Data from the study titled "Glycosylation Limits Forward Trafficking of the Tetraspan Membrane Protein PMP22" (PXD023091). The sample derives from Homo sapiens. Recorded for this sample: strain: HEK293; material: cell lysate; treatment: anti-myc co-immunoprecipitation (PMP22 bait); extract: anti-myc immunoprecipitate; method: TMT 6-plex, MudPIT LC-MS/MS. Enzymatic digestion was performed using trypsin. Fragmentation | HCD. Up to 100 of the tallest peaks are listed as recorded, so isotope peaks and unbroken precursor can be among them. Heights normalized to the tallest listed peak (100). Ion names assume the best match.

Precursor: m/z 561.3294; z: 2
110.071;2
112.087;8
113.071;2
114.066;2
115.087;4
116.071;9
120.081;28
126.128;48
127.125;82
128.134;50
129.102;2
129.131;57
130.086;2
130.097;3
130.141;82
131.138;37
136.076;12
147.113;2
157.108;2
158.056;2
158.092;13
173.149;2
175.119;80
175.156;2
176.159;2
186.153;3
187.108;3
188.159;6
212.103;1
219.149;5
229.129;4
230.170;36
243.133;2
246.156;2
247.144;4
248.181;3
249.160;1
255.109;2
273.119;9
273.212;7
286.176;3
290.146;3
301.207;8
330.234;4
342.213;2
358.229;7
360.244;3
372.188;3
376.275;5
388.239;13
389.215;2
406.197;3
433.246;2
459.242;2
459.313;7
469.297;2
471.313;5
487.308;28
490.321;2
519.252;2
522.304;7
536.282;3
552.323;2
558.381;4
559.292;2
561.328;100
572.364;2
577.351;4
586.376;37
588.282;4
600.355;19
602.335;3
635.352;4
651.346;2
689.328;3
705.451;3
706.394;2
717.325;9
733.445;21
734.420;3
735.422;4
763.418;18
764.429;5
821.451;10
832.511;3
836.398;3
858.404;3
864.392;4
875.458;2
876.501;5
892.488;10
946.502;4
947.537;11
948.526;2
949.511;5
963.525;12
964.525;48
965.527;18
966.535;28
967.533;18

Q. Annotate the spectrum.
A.
561.328  precursor 2+
130.141  reporter
127.125  reporter
175.119  y1
129.131  reporter
128.134  reporter
126.128  reporter
131.138  reporter
586.376  b4
230.170  tag ion
487.308  b3
120.081  imm(F)
733.445  b5
158.092  y1-NH3
388.239  b2
947.537  b7
821.451  y7
273.119  y2-NH3
301.207  b1
112.087  imm(R-NH3)
273.212  a1
459.313  a3
219.149  internal-VF-CO
635.352  y5
247.144  internal-VF
558.381  a4
536.282  y4
372.188  y3-NH3
832.511  b6
705.451  a5
187.108  internal-SV
734.420  y6
286.176  internal-SVV
290.146  y2
360.244  a2
552.323  precursor-H2O 2+
519.252  y4-NH3
469.297  b3-H2O
157.108  y1-H2O
433.246  internal-SVVF
389.215  y3

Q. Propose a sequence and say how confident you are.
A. (+229.16)-ASVVFVDR
Probability correct: 0.99

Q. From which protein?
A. Sec1 family domain-containing protein 2 (SCFD2, Q8WU76), residues 267 to 274.

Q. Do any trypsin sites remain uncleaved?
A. There are none.

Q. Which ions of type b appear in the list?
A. b1, b2, b3, b4, b5, b6 and b7.